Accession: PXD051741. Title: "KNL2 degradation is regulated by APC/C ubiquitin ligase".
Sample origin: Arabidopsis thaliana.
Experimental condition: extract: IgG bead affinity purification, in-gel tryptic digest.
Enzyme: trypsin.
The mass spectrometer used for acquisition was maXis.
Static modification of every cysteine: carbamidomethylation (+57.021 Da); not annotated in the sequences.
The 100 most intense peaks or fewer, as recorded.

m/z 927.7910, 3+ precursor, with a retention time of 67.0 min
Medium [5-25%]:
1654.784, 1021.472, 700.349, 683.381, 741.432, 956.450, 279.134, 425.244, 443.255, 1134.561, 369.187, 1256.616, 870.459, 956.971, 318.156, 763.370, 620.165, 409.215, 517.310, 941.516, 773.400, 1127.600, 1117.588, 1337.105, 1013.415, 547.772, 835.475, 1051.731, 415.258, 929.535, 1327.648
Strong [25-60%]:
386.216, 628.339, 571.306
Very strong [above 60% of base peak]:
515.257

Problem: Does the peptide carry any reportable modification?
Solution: No, none.

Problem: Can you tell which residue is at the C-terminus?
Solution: Arginine (R)

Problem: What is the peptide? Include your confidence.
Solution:
- LESLQEGDDPSGLLAEWAELLEPNR (prob. 99%)

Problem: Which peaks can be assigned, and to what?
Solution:
369.187: y3-NH3
386.216: y3
415.258: a4
425.244: b4-H2O
443.255: b4
515.257: y4
571.306: b5
628.339: y5
700.349: b6
741.432: y6
870.459: y7
941.516: y8
1127.600: y9
1256.616: y10
1327.648: y11
1654.784: b16

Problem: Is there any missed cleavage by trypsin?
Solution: There are none.

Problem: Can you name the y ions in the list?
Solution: y3, y4, y5, y6, y7, y8, y9, y10 and y11.